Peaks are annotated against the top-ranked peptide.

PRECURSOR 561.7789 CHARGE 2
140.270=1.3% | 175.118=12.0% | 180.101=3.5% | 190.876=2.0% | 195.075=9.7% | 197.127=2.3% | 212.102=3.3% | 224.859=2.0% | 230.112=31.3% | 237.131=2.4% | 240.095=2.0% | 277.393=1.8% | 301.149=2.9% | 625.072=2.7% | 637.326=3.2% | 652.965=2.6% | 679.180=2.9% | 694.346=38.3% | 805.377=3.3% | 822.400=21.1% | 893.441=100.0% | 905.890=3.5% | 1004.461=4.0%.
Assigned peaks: {"175.118": "y1", "637.326": "y5", "694.346": "y6", "822.400": "y7", "893.441": "y8", "230.112": "b2", "301.149": "b3", "805.377": "y7-NH3", "212.102": "b2-H2O"}
Proposed sequence: TQAQGSLFDR (very high)
Mods: none; Molecular formula: C47H75N15O17; Theoretical neutral mass: 1121.5465 Da; Precursor error: -2.9 ppm; Backbone bonds with an ion: 5 of 9; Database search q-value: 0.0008; Precursor neutral mass: 1121.543 Da; Residues whose order the peaks leave open: T1-Q2, S6-D9

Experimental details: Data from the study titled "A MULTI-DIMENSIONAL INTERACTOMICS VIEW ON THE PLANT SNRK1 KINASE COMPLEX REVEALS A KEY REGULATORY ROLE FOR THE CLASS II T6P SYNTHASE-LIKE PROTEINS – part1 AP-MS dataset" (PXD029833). Species of origin: Arabidopsis thaliana. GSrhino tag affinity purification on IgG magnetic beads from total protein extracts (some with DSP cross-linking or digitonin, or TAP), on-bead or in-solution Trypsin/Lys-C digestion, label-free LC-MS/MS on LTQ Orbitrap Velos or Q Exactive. Proteins were cut into peptides with trypsin.